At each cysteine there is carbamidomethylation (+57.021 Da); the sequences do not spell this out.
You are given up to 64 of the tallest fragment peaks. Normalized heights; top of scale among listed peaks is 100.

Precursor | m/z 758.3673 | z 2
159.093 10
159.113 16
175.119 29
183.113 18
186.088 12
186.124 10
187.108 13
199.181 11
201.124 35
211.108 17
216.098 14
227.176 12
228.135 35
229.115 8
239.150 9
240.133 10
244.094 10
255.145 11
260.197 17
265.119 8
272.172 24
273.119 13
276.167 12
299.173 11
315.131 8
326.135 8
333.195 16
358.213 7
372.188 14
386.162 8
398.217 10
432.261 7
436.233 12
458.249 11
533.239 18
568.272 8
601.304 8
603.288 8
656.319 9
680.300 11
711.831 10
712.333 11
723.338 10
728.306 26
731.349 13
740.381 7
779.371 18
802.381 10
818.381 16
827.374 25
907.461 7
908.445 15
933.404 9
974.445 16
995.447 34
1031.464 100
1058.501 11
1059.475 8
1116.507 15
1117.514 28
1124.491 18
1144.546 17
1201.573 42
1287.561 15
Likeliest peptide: VSQGIGFVCYETR (confidence 0.99)
Modified residues: only the fixed ones
Precursor mass error: +0.8 ppm
Bond coverage: 10 of 12
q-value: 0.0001
From protein: RRM domain-containing protein (A0A8R2R432)
Location: 136-148
Neutral mass: 1514.720 Da
Interpreted peaks: y(1) 175.119 | y(2) 276.167 | y(4) 568.272 | y(5) 728.306 | y(6) 827.374 | y(7) 974.445 | y(8) 1031.464 | y(9) 1144.546 | y(10) 1201.573 | b(2) 187.108 | b(4) 372.188 | y(11)-H2O++ 656.319 | a(2) 159.113 | internal GIG 228.135 | internal SQG 273.119 | internal QGI 299.173

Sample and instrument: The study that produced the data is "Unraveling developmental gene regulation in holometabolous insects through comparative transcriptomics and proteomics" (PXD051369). The origin of the sample is Bombyx mori. Recorded for this sample: material: whole animal; time: egg, freshly laid (white); stage: egg. The protease used was trypsin. The instrument was Orbitrap Exploris 480, and the fragmentation method was HCD.